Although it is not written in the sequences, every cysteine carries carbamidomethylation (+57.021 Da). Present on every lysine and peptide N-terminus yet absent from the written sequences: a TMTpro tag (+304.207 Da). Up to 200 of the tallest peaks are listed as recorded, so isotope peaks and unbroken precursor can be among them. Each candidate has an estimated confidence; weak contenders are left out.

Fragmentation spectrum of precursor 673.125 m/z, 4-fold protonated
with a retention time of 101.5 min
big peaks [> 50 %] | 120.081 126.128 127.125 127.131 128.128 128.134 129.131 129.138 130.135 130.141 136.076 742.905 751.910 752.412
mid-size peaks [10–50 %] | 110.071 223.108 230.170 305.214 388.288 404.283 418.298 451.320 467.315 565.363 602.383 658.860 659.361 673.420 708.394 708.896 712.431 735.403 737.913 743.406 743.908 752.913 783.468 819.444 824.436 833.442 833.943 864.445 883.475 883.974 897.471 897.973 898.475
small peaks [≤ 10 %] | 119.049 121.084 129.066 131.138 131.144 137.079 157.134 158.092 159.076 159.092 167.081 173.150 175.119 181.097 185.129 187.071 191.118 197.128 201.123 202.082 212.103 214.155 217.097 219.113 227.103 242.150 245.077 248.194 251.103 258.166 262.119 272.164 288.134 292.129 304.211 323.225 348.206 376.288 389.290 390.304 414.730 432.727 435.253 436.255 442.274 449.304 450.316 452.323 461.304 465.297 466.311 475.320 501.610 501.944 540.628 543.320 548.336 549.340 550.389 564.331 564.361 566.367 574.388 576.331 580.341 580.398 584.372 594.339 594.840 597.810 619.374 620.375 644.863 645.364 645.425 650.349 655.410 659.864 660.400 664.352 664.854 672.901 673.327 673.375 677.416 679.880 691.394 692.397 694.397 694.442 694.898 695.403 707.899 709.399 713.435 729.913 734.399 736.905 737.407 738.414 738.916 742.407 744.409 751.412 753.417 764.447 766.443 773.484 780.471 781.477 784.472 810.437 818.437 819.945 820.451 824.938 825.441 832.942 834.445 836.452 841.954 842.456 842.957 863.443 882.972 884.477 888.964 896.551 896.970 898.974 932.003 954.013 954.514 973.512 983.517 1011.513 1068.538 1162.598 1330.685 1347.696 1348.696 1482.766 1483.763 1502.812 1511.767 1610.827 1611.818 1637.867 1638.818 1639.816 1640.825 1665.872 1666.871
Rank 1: VAQGIREEEVSYQLAFNK - 0.99
Mods: only the fixed ones
Monoisotopic mass: 2688.4732 Da
Source protein: Exocyst complex component 1 (EXOC1, Q9NV70)
Residues: 789-806
Protein's organism: Homo sapiens
Order taken from the database: Q3-G4
Ions assigned: 451.320 = y1, 565.363 = y2, 712.431 = y3, 783.468 = y4, 896.551 = y5, 404.283 = b1, 475.320 = b2, 660.400 = b4, 773.484 = b5, 465.297 = b6^2+, 594.339 = b8^2+, 658.860 = b9^2+, 708.394 = b10^2+, 1502.812 = b11, 751.910 = b11^2+, 1665.872 = b12, 833.442 = b12^2+, 897.471 = b13^2+, 954.013 = b14^2+, 548.336 = y2-NH3, 348.206 = y3-NH3^2+, 766.443 = y4-NH3, 650.349 = b9-NH3^2+, 742.905 = b11-H2O^2+, 824.436 = b12-H2O^2+, 888.964 = b13-NH3^2+, 376.288 = a1, 157.134 = int. LA-CO, 185.129 = int. LA, 191.118 = int. AF-CO, 214.155 = int. QL-CO, 219.113 = int. AF, 223.108 = int. SY-CO, 242.150 = int. QL, 251.103 = int. SY, 262.119 = int. FN, 292.129 = int. YQ, 120.081 = imm F, 136.076 = imm Y, 305.214 = intact tag, 126.128 = reporter ion, 127.125 = reporter ion, 127.131 = reporter ion, 128.128 = reporter ion, 128.134 = reporter ion, 129.131 = reporter ion, 129.138 = reporter ion, 130.135 = reporter ion, 130.141 = reporter ion, 131.138 = reporter ion, 131.144 = reporter ion, 121.084 = imm F 13C, 137.079 = imm Y 13C, 452.323 = y1 13C, 566.367 = y2 13C, 594.840 = b8^2+ 13C, 659.361 = b9^2+ 13C, 659.864 = b9^2+ 13C2, 708.896 = b10^2+ 13C, 709.399 = b10^2+ 13C2, 713.435 = y3 13C, 743.406 = b11-H2O^2+ 13C, 743.908 = b11-H2O^2+ 13C2, 744.409 = b11-H2O^2+ 13C3, 752.412 = b11^2+ 13C, 752.913 = b11^2+ 13C2, 753.417 = b11^2+ 13C3, 784.472 = y4 13C, 824.938 = b12-H2O^2+ 13C, 825.441 = b12-H2O^2+ 13C2, 833.943 = b12^2+ 13C, 834.445 = b12^2+ 13C2, 897.973 = b13^2+ 13C, 898.475 = b13^2+ 13C2, 898.974 = b13^2+ 13C3, 954.514 = b14^2+ 13C, 1666.871 = b12 13C

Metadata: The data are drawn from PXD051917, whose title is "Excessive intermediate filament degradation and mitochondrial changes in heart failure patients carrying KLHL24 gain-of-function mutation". The sample analysed here came from Homo sapiens. Protein digestion was performed with trypsin. Note that the data were acquired on Orbitrap Exploris 480 with HCD fragmentation.